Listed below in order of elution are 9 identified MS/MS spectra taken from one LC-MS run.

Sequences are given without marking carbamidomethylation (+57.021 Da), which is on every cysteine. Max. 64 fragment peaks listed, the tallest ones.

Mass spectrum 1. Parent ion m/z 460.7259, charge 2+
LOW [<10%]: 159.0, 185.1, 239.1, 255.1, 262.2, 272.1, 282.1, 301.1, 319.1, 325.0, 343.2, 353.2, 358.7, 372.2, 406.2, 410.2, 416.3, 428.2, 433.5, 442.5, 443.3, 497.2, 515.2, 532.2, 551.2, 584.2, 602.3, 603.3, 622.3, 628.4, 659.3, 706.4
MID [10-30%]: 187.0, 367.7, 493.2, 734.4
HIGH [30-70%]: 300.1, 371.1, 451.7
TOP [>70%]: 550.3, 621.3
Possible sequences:
- DALAGSSGSR - 99%
Precursor mass error: +1.4 ppm | Intensity explained: 92% | Bonds covered: 7 of 9 | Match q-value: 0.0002
Peak identities: 319.1 y3 | 406.2 y4 | 493.2 y5 | 550.3 y6 | 621.3 y7 | 734.4 y8 | 367.7 y8(2+) | 187.0 b2 | 300.1 b3 | 371.1 b4 | 428.2 b5 | 515.2 b6 | 602.3 b7 | 659.3 b8 | 532.2 y6-18 | 358.7 y8-18(2+) | 584.2 b7-18 | 159.0 a2 | 272.1 a3 | 451.7 precursor-18(2+) | 372.2 b4 13C | 551.2 y6 13C | 622.3 y7 13C

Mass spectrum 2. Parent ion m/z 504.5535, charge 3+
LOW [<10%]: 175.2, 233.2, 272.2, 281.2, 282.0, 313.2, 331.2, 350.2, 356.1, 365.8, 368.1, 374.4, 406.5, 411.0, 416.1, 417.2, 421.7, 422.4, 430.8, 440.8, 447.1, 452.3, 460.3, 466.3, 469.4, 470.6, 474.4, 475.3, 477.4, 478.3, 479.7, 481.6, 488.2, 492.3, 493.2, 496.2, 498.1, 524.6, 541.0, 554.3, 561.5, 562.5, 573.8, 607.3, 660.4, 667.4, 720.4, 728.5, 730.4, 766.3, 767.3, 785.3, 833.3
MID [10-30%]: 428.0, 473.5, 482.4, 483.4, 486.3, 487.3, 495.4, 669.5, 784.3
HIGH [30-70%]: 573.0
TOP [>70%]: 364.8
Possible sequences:
- DDHPGM(ox)DPNWRR - 99%
Precursor mass error: +1.0 ppm | Intensity explained: 47% | Bonds covered: 4 of 11 | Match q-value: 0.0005
Peak identities: 175.2 y1 | 728.5 y5 | 364.8 y5(2+) | 573.0 y9(2+) | 428.0 y10(3+) | 368.1 b3 | 784.3 b7 | 669.5 b11(2+) | 785.3 b7 13C

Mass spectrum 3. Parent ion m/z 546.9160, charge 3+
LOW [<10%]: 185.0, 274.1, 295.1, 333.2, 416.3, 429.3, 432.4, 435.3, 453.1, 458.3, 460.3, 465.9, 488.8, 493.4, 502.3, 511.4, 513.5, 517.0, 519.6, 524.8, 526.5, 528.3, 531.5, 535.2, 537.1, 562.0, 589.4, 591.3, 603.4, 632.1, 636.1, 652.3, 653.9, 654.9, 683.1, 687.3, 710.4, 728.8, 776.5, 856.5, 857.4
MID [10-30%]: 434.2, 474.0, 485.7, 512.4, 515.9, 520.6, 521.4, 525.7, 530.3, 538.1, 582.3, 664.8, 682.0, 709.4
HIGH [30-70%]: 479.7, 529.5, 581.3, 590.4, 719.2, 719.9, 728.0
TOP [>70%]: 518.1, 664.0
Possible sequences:
- SPQFGHEM(ox)GAFTSAR - 99%
Precursor mass error: +0.3 ppm | Intensity explained: 51% | Bonds covered: 12 of 14 | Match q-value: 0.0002
Peak identities: 333.2 y3 | 434.2 y4 | 581.3 y5 | 652.3 y6 | 709.4 y7 | 856.5 y8 | 493.4 y9(2+) | 562.0 y10(2+) | 590.4 y11(2+) | 664.0 y12(2+) | 728.0 y13(2+) | 776.5 y14(2+) | 518.1 y14(3+) | 185.0 b2 | 460.3 b4 | 465.9 b8(2+) | 529.5 b10(2+) | 603.4 b11(2+) | 653.9 b12(2+) | 416.3 y4-18 | 295.1 b3-18 | 435.3 y4 13C | 582.3 y5 13C

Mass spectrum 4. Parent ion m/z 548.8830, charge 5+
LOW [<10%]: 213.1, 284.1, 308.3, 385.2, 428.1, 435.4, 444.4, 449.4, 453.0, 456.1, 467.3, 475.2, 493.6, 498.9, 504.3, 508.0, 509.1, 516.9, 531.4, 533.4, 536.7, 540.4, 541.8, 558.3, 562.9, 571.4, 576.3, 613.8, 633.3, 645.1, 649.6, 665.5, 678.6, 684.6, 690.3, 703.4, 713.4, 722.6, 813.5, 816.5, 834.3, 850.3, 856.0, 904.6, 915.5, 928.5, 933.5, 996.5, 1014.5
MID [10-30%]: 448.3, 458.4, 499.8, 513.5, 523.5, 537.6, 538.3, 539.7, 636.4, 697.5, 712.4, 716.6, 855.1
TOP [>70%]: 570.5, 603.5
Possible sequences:
- KGFAATGGGSVVPDEHVEALDEDKLAK - 99%
Precursor mass error: +2.6 ppm | Intensity explained: 57% | Bonds covered: 11 of 26 | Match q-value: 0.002
Peak identities: 703.4 y6 | 499.8 y13(3+) | 538.3 y14(3+) | 855.1 y15(2+) | 570.5 y15(3+) | 904.6 y16(2+) | 603.5 y16(3+) | 475.2 b5 | 576.3 b6 | 633.3 b7 | 690.3 b8 | 834.3 b10 | 933.5 b11 | 537.6 b17(3+) | 697.5 y20-18(3+) | 558.3 b6-18 | 816.5 b10-18 | 915.5 b11-18 | 1014.5 b12-18 | 508.0 b12-18(2+) | 458.4 b5-17 or b11-18(2+)

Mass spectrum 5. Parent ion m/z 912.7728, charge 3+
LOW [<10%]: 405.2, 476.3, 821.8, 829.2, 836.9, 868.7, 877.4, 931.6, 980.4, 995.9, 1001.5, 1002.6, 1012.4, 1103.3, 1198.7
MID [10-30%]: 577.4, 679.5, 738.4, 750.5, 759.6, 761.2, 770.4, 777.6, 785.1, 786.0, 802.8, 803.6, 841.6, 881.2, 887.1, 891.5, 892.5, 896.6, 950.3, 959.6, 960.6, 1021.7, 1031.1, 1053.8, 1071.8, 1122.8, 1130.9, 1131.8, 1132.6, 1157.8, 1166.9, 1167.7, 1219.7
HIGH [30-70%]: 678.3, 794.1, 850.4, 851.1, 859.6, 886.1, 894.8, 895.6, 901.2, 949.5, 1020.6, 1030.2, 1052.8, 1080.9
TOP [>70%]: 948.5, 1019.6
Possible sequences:
- LAELHTEFDAAAM(ox)TSIAGNVTTATER - 90%
Precursor mass error: -3.9 ppm | Intensity explained: 57% | Bonds covered: 11 of 25 | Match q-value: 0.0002
Peak identities: 405.2 y3 | 476.3 y4 | 577.4 y5 | 678.3 y6 | 777.6 y7 | 891.5 y8 | 948.5 y9 | 1019.6 y10 | 1132.6 y11 | 1219.7 y12 | 1198.7 b11 | 759.6 b14(2+) | 859.6 b16(2+) | 894.8 b17(2+) | 980.4 b19(2+) | 1030.2 b20(2+) | 1080.9 b21(2+) | 1166.9 b23(2+) | 931.6 y9-17 | 1001.5 y10-18 | 750.5 b14-18(2+) | 794.1 b15-18(2+) | 850.4 b16-18(2+) | 886.1 b17-18(2+) | 679.5 y6 13C | 892.5 y8 13C | 949.5 y9 13C | 1020.6 y10 13C

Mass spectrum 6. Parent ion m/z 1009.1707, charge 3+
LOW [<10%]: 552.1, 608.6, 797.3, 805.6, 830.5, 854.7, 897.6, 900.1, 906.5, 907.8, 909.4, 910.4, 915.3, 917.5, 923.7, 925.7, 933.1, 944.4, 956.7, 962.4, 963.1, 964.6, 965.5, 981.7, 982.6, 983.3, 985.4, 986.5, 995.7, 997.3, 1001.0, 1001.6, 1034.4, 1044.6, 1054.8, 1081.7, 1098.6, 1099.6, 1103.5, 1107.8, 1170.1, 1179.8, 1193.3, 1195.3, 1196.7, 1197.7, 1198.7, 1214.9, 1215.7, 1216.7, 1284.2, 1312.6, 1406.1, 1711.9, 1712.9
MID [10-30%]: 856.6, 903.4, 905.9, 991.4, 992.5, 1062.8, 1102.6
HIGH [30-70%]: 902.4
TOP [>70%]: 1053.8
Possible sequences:
- VNGLGVSGSEVVVDGDNLVITVPGNDGSEAR - 90%
Precursor mass error: -3.2 ppm | Intensity explained: 65% | Bonds covered: 8 of 30 | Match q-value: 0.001
Peak identities: 902.4 y9 | 1001.6 y10 | 1102.6 y11 | 1215.7 y12 | 915.3 y18(2+) | 964.6 y19(2+) | 1098.6 b12 | 1197.7 b13 | 1711.9 b18 | 856.6 b18(2+) | 1062.8 b22(2+) | 1196.7 b25(2+) | 1081.7 b12-17 | 1179.8 b13-18 | 1053.8 b22-18(2+) | 905.9 b19(2+) or y18-18(2+) | 903.4 y9 13C | 1099.6 b12 13C | 1103.5 y11 13C | 1198.7 b13 13C | 1216.7 y12 13C | 1712.9 b18 13C

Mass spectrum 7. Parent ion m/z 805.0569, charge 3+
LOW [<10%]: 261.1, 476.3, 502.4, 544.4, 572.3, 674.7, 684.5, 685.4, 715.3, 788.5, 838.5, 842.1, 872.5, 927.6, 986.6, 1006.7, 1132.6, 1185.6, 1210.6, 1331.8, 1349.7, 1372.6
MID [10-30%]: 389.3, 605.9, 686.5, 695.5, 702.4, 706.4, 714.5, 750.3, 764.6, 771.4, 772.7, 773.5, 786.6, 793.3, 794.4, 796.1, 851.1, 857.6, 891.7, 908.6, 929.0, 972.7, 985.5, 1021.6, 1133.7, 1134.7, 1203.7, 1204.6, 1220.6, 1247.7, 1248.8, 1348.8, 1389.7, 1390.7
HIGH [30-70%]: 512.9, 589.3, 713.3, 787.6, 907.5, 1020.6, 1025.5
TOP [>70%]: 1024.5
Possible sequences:
- GLDANTQATIFAWPDVPDGDGPR - 90%
Precursor mass error: +5.9 ppm | Intensity explained: 44% | Bonds covered: 8 of 22 | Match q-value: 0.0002
Peak identities: 713.3 y7 | 927.6 y9 | 1024.5 y10 | 512.9 y10(2+) | 1210.6 y11 | 605.9 y11(2+) | 857.6 y16(2+) | 572.3 b6 | 872.5 b9 | 1132.6 b11 | 1203.7 b12 | 1389.7 b13 | 695.5 b13(2+) | 851.1 b16(2+) | 1185.6 b12-18 | 1372.6 b13-17 | 686.5 b13-18(2+) | 842.1 b16-18(2+) | 771.4 b8 or y14(2+) | 985.5 b10 or b19(2+) | 1025.5 y10 13C | 1204.6 b12 13C | 1390.7 b13 13C

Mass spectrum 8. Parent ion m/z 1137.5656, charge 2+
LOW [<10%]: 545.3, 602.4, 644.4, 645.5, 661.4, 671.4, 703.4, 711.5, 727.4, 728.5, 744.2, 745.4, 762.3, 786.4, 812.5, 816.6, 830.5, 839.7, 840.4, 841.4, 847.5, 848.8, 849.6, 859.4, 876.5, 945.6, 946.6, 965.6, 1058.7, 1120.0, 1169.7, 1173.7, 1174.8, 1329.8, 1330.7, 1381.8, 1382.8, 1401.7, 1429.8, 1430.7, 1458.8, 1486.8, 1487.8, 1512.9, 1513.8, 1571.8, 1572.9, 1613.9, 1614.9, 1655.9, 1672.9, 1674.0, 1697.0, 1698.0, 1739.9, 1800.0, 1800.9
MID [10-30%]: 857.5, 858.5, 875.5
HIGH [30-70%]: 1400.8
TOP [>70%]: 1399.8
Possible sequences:
- AAAFNWTIPEDIELTGPMAAR - 99%
Precursor mass error: +0.7 ppm | Intensity explained: 75% | Bonds covered: 10 of 20 | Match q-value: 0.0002
Peak identities: 545.3 y5 | 602.4 y6 | 703.4 y7 | 816.6 y8 | 945.6 y9 | 1058.7 y10 | 1173.7 y11 | 1399.8 y13 | 1512.9 y14 | 1613.9 y15 | 762.3 b7 | 875.5 b8 | 1329.8 b12 | 1458.8 b13 | 1672.9 b15 | 644.4 b6-17 | 745.4 b7-17 | 857.5 b8-18 | 645.5 b6-17 13C | 876.5 b8 13C | 946.6 y9 13C | 1174.8 y11 13C | 1330.7 b12 13C | 1400.8 y13 13C | 1513.8 y14 13C | 1614.9 y15 13C

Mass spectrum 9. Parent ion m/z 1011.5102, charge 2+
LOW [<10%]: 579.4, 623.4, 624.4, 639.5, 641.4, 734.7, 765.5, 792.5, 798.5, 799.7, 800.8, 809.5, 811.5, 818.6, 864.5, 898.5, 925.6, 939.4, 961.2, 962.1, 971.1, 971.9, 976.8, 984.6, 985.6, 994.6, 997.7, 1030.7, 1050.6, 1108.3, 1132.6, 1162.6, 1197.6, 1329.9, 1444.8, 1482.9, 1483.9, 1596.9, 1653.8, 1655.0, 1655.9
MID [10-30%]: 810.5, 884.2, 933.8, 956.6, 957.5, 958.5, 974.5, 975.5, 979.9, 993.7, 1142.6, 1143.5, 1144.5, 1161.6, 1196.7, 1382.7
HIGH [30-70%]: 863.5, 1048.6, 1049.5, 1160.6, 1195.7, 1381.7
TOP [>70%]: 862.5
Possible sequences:
- GVVLGNTWFWPADTLAM(ox)K - 99%
Precursor mass error: -1.1 ppm | Intensity explained: 76% | Bonds covered: 9 of 17 | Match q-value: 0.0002
Peak identities: 579.4 y5 | 765.5 y7 | 862.5 y8 | 1048.6 y9 | 1195.7 y10 | 1381.7 y11 | 1653.8 y14 | 884.2 y15(2+) | 933.8 y16(2+) | 641.4 b7 | 974.5 b9 | 1160.6 b10 | 623.4 b7-18 | 624.4 b7-17 | 809.5 b8-18 | 810.5 b8-17 | 956.6 b9-18 | 957.5 b9-17 | 1142.6 b10-18 | 1143.5 b10-17 | 1132.6 a10 | 811.5 b8-17 13C | 863.5 y8 13C | 958.5 b9-17 13C | 975.5 b9 13C | 1049.5 y9 13C | 1144.5 b10-17 13C | 1161.6 b10 13C | 1196.7 y10 13C | 1382.7 y11 13C | 1655.0 y14 13C

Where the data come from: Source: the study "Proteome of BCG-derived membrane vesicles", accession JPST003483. Taxonomy: Mycobacterium tuberculosis variant bovis BCG. Vesicle proteins (10 µg) separated by 12% SDS-PAGE, Coomassie stained, 4 gel pieces per lane excised, reduced, alkylated, trypsin in-gel digested; nanoLC-MS/MS on Orbitrap Velos Pro with Advance UHPLC. Conditions of this sample: strain: BCG; material: membrane vesicles; extract: SDS-PAGE in-gel tryptic digest. Enzyme: trypsin. For these measurements the instrument was LTQ Orbitrap Velos Pro. The fragment scans are low resolution (about ±0.5 m/z).